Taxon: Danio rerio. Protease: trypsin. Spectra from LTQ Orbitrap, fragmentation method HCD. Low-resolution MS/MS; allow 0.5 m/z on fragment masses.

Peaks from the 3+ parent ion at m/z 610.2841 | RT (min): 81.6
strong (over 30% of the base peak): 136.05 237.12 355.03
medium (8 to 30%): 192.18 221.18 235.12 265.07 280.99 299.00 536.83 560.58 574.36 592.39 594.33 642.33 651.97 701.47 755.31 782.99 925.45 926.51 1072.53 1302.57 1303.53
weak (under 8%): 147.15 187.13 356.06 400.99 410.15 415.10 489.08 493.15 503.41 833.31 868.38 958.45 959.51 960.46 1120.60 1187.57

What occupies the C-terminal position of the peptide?
The residue is lysine (K).

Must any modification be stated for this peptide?
None to report.

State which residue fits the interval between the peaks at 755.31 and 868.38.
The gap comes to 113.07. The residue that fits is leucine or isoleucine (L/I), residue mass 113.08.

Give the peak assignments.
136.05 (imm(Y)), 147.15 (y1), 237.12 (a2), 265.07 (b2), 410.15 (b3-H2O), 536.83 (y9^2), 594.33 (y10^2 or b10^2), 642.33 (y5 or b5), 651.97 (y11^2), 701.47 (y12^2), 755.31 (y6), 782.99 (y13^2), 868.38 (y7), 925.45 (y8), 926.51 (y8 isotope), 1072.53 (y9), 1302.57 (y11), 1303.53 (y11 isotope)

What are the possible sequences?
{"YTYVDDFGLLHNEDK": "99%"}

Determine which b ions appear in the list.
b2.

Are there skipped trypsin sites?
Missed sites: 0.